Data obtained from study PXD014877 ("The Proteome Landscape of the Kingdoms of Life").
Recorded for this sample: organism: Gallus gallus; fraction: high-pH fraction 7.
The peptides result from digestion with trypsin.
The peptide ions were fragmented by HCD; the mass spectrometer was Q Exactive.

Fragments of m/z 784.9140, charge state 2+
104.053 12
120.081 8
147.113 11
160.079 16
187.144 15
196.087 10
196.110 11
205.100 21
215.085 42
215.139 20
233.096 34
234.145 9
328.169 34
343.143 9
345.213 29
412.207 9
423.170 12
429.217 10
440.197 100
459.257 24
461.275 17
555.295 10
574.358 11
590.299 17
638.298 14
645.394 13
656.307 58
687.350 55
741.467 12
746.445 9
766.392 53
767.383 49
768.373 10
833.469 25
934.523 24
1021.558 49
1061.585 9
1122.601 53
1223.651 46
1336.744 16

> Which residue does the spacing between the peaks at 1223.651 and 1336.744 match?
The step is 113.093; leucine or isoleucine (L/I) has residue mass 113.084 and matches it.

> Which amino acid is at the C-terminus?
Residue: lysine (K).

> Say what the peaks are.
147.113 (y1), 234.145 (y2), 461.275 (y4), 574.358 (y5), 645.394 (y6), 746.445 (y7), 833.469 (y8), 934.523 (y9), 1021.558 (y10), 1122.601 (y11), 1223.651 (y12), 1336.744 (y13), 233.096 (b2), 459.257 (y9-NH3 2+), 215.085 (b2-H2O), 328.169 (b3-H2O), 429.217 (b4-H2O), 205.100 (a2), 187.144 (internal TL-CO), 215.139 (internal TL), 104.053 (immonium M)

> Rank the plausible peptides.
MTLTTSTSTALNLSK
Probability: 99%

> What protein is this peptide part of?
ribonuclease III (DICER1, F1NJX0, Gallus gallus), residues 1259 to 1273.

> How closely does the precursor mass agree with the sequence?
Error in ppm: +0.5 (calculated m/z 784.9136).

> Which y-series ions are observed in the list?
y1, y2, y4, y5, y6, y7, y8, y9, y10, y11, y12 and y13.

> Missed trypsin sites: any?
Missed cleavages: none.